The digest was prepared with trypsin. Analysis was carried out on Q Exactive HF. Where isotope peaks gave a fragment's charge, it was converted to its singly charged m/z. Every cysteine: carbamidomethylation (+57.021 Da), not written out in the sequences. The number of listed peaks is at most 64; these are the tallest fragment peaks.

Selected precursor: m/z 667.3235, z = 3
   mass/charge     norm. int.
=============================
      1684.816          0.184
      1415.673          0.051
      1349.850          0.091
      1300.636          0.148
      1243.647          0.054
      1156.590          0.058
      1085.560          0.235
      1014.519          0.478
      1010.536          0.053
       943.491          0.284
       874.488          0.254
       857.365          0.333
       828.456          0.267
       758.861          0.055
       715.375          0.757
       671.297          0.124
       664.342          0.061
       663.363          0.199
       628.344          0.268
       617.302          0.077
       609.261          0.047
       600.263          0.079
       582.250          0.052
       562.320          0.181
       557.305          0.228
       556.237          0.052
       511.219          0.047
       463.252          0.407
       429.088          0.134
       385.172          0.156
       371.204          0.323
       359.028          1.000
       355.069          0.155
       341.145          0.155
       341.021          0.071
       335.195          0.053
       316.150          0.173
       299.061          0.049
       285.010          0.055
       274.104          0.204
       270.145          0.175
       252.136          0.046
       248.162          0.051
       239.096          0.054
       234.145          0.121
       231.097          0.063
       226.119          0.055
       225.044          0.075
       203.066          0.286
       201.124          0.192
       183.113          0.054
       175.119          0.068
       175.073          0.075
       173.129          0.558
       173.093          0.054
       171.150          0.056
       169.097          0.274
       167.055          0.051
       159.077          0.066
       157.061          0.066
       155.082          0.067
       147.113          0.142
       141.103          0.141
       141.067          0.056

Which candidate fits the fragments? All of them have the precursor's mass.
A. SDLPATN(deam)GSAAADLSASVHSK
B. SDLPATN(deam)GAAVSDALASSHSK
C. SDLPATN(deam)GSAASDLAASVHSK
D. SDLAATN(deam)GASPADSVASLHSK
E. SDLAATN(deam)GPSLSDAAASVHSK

SDLPATN(deam)GSAAADLSASVHSK, labeled A. Compare the matched b and y ions: 18 for A, 10 for B, 15 for C, 9 for D and 9 for E.

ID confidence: secure
Annotation:
147.113 → y1
175.073 → a2
203.066 → b2
234.145 → y2
252.136 → internal PAT-18
270.145 → internal PAT
274.104 → internal TN(deam)G
316.150 → b3
371.204 → y3
385.172 → internal PATN(deam)
557.305 → y5
628.344 → y6
715.375 → y7
758.861 → y16^2+
828.456 → y8
943.491 → y9
1014.519 → y10
1085.560 → y11
1156.590 → y12
1243.647 → y13
1300.636 → y14
1415.673 → y15
1684.816 → y18